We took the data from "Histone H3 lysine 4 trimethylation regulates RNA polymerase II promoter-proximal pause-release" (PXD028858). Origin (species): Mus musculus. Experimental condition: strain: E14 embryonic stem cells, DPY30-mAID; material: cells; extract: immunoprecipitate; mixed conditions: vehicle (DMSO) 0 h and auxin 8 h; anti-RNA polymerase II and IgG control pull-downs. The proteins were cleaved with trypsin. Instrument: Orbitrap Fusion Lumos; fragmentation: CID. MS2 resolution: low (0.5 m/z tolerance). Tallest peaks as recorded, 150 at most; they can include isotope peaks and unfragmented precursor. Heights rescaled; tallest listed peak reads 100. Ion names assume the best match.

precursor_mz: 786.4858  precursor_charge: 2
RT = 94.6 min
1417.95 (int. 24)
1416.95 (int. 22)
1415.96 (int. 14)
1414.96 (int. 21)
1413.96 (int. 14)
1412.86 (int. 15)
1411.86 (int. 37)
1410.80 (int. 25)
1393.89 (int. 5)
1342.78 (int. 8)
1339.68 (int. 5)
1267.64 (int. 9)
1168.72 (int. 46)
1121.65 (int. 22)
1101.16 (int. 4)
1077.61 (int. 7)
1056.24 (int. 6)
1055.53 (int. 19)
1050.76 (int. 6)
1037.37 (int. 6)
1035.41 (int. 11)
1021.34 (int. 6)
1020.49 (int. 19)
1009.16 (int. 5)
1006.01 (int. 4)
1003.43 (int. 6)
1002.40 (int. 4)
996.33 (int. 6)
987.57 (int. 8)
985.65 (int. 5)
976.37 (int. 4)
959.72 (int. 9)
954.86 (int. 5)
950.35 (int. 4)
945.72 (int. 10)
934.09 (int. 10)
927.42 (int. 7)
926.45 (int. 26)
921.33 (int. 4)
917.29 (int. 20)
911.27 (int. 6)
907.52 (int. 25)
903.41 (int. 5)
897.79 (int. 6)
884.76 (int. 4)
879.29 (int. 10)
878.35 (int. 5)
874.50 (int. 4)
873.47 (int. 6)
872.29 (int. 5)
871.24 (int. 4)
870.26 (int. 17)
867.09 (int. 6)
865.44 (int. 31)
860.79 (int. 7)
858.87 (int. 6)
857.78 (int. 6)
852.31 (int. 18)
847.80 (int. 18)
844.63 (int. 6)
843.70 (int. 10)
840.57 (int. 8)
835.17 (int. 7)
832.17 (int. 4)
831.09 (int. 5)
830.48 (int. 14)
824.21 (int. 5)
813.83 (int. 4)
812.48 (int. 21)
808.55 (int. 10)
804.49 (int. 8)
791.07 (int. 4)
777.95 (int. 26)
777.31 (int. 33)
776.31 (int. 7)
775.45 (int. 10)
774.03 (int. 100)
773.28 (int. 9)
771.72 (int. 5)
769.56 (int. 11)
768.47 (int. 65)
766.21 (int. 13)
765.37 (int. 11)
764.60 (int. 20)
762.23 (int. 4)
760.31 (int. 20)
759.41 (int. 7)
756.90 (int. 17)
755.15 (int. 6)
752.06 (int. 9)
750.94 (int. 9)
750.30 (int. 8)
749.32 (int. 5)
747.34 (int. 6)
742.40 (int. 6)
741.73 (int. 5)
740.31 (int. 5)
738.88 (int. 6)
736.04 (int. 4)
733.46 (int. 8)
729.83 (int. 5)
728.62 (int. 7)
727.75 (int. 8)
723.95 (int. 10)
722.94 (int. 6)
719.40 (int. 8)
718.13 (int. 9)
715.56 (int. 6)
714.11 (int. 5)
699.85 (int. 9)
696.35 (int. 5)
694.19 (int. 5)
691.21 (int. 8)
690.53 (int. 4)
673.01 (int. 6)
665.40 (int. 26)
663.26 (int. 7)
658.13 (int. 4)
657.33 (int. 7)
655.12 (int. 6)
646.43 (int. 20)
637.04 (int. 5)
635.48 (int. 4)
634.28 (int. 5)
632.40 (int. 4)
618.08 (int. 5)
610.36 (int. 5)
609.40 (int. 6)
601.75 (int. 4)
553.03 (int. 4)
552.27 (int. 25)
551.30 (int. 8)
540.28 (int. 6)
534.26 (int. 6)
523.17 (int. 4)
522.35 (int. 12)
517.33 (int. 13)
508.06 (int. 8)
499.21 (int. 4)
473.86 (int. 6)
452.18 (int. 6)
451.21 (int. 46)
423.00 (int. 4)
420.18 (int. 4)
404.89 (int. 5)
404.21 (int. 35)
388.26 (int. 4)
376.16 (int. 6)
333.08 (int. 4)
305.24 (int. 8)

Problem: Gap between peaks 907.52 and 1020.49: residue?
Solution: gap=112.97; residue=leucine or isoleucine (L/I); residue mass=113.08

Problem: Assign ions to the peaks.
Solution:
- y1 +K[+304.2071], 451.21
- y2 +T, 552.27
- y3 +L, 665.40
- y4 +F, 812.48
- y5 +N, 926.45
- y6 +E, 1055.53
- y7 +L, 1168.72
- b1 +[+304.2071]-V, 404.21
- b2 +L, 517.33
- b3 +E, 646.43
- b4 +N, 760.31
- b5 +F, 907.52
- b6 +L, 1020.49
- b7 +T, 1121.65
- y2-H2O, 534.26
- b2-H2O, 499.21
- b4-H2O, 742.40
- a1, 376.16
- parent-H2O²⁺, 777.31
- y1 M+1, 452.18
- y5 M+1, 927.42
- b6 M+1, 1021.34

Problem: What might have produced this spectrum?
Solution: [+304.2071]-VLENFLTK[+304.2071]
Confidence: very strong, 99%
Runners-up: none

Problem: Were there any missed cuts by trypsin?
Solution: Missed sites: 0.

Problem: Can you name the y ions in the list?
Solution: y1, y2, y3, y4, y5, y6 and y7.

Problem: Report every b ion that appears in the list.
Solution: b1, b2, b3, b4, b5, b6 and b7.